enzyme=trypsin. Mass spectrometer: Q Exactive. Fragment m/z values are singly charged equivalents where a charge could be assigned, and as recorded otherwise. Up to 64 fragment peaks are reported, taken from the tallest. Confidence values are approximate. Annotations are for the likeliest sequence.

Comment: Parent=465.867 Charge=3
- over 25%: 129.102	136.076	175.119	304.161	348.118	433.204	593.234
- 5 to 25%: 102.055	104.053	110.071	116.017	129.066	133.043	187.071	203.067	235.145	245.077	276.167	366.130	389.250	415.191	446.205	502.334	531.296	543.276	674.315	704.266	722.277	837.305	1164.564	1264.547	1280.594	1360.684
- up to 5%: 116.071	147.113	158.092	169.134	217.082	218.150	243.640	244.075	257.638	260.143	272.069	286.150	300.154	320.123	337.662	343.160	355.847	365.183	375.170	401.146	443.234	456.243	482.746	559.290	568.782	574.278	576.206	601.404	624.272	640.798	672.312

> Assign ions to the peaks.
- y1, 175.119
- y2, 304.161
- y3, 433.204
- y4, 593.234
- y5, 722.277
- y6, 837.305
- y10, 1264.547
- b2, 260.143
- b3, 375.170
- b4, 446.205
- b5, 559.290
- b6, 674.315
- b6++, 337.662
- y1-NH3, 158.092
- y2-H2O, 286.150
- y3-H2O, 415.191
- y4-NH3, 576.206
- y5-H2O, 704.266
- a5, 531.296
- int(DA), 187.071
- int(DE-CO), 217.082
- int(DE), 245.077
- int(DAL), 300.154
- immonium E, 102.055
- immonium M, 104.053
- immonium C(cam), 133.043

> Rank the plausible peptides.
MKDALDEC[Carbamidomethyl]EER
Probability correct: 0.99
Not ruled out: nothing close

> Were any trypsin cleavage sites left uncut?
Uncut after K2; total 1.

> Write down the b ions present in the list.
b2, b3, b4, b5 and b6.

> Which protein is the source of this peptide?
Phytanoyl-CoA dioxygenase (NEMVEDRAFT_v1g238707, A7RJA0), residues 82 to 92.